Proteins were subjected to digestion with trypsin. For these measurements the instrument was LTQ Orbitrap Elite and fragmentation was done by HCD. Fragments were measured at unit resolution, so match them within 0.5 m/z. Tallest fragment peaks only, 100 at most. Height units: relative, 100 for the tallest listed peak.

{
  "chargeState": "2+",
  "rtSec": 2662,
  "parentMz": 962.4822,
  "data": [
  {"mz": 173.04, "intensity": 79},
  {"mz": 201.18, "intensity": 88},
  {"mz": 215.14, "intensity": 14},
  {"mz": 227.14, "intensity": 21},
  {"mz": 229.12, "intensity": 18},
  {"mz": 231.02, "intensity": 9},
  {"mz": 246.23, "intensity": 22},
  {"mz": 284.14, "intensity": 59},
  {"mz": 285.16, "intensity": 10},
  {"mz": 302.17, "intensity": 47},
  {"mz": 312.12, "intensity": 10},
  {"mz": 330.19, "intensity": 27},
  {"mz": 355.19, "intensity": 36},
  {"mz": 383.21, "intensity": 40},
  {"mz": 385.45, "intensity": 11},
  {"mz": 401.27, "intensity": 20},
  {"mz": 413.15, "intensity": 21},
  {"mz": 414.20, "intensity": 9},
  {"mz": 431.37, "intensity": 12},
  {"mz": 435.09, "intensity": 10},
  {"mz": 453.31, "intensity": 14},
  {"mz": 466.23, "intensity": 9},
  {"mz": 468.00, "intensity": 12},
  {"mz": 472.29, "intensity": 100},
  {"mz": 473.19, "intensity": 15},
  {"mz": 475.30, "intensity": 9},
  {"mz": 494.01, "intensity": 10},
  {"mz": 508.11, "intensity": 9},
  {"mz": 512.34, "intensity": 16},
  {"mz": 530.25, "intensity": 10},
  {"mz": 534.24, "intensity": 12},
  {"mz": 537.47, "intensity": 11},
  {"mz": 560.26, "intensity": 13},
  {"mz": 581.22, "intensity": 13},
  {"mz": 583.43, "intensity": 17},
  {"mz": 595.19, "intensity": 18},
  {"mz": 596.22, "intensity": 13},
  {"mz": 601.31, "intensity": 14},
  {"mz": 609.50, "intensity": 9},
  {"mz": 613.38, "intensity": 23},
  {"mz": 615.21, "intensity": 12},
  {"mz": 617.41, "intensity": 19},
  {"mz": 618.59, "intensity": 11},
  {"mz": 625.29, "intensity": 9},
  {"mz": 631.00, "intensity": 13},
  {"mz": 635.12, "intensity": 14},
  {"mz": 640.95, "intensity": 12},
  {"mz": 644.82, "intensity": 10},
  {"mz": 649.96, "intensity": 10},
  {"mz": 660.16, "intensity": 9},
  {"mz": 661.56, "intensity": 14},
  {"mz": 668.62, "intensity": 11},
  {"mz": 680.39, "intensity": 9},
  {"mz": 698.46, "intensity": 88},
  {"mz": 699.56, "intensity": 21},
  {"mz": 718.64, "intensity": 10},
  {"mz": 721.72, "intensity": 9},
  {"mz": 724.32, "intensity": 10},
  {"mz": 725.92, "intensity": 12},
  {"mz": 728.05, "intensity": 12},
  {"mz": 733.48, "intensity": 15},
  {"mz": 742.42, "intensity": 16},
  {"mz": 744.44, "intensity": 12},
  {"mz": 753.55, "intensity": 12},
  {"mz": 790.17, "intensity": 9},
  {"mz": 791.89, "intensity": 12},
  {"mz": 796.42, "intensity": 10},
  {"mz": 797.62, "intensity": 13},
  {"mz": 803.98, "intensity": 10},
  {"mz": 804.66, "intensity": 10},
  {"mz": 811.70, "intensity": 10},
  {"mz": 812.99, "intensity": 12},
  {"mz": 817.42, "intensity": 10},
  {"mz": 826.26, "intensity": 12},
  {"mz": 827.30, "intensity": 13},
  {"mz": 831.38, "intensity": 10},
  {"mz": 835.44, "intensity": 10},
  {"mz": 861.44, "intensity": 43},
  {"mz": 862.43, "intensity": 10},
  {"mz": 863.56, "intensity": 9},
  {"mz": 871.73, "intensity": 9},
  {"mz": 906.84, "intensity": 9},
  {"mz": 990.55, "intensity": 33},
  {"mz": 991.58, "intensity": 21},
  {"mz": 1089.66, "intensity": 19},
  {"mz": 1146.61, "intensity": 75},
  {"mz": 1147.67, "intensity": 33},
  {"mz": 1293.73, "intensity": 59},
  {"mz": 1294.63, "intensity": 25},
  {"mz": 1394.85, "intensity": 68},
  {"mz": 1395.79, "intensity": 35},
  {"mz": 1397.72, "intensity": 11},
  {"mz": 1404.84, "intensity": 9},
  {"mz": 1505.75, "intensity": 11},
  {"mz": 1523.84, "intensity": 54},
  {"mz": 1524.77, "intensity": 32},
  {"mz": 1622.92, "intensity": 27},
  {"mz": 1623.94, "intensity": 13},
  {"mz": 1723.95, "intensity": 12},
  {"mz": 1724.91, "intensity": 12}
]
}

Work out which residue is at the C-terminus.
That is valine (V).

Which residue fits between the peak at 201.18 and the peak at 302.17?
Here the gap is 100.99, a match for threonine (T) with its residue mass of 101.05.

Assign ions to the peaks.
246.23: y2 +KV
472.29: y4 +PE
601.31: y5 +E
698.46: y6 +P
861.44: y7 +Y
990.55: y8 +E
1089.66: y9 +V
1146.61: y10 +G
1293.73: y11 +F
1394.85: y12 +T
1523.84: y13 +E
1622.92: y14 +V
1723.95: y15 +T
201.18: b2 +TV
302.17: b3 +T
401.27: b4 +V
530.25: b5 +E
835.44: b8 +TFG
680.39: y6-H2O
1505.75: y13-H2O
284.14: b3-H2O
383.21: b4-H2O
512.34: b5-H2O
613.38: b6-H2O
817.42: b8-H2O
173.04: a2
473.19: y4 M+1
699.56: y6 M+1
862.43: y7 M+1
991.58: y8 M+1
1147.67: y10 M+1
1294.63: y11 M+1
1395.79: y12 M+1
1524.77: y13 M+1
1623.94: y14 M+1
1724.91: y15 M+1

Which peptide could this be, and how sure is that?
#1 TVTVETFGVEYPEPEKV - 99%